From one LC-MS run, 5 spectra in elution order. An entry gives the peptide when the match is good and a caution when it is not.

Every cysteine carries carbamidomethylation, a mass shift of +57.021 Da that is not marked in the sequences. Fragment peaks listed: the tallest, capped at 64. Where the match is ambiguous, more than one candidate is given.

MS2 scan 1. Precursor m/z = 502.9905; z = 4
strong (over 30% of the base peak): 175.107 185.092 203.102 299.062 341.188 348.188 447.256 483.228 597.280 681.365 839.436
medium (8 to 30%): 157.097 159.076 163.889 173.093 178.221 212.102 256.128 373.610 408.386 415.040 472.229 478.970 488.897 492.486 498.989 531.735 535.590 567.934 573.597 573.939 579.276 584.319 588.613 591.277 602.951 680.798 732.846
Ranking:
* TTAN[+0.9840]RNHTDSAGTPHVSGGK 0.45
* TTANRN[+0.9840]HTDSAGTPHVSGGK 0.45
Annotated peaks (best match): 159.076 internal SA; 173.093 internal TA; 175.107 a2; 185.092 b2-H2O; 203.102 b2; 256.128 b3-H2O; 341.188 y7^2; 348.188 y4; 447.256 y5; 488.897 y15^3; 579.276 y17^3; 584.319 y6; 602.951 y18^3; 681.365 y7; 732.846 y15^2; 839.436 y9

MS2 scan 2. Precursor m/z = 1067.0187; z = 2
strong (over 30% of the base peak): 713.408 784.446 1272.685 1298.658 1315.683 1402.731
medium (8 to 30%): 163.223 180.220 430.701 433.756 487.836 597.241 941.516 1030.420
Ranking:
* VADEGTSASPGGYR[+0.9840]APAALWR 0.40
Annotated peaks: 713.408 y6; 784.446 y7; 941.516 y8; 1298.658 y12-NH3; 1315.683 y12; 1402.731 y13

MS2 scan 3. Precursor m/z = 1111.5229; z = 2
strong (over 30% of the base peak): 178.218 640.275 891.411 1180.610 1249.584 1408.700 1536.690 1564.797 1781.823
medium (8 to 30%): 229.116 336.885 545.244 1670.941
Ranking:
* VEVNPFGETPEGQVVCFDAK 0.60
Annotated peaks: 229.116 b2; 640.275 y5; 1249.584 y11; 1536.690 y14

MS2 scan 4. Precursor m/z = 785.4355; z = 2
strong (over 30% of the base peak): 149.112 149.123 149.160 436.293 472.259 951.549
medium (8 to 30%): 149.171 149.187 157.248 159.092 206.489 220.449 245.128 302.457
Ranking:
* FPNLFPPLKPETVA 0.60
Annotated peaks: 245.128 b2; 436.293 internal PPLK; 472.259 b4; 951.549 y9

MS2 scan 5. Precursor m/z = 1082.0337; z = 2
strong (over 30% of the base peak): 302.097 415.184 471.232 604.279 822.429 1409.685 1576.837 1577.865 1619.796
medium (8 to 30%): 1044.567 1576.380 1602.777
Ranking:
* ADDLEPIMELGRGAYGVVEK picked at isotope +1 0.25
Annotated peaks: 302.097 b3; 415.184 b4; 822.429 y8

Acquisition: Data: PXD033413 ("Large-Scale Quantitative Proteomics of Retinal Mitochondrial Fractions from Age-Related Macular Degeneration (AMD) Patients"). The sample was sourced from Homo sapiens. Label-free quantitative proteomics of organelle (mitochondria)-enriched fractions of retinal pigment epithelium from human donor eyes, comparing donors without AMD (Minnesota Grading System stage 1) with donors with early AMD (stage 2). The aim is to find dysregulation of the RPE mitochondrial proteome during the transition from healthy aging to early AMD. Experimental condition: material: retinal pigment epithelium, organelle-enriched fraction; clinical group: no AMD (Minnesota Grading System stage 1). Digested with trypsin. Analysis was carried out on Orbitrap Fusion Lumos.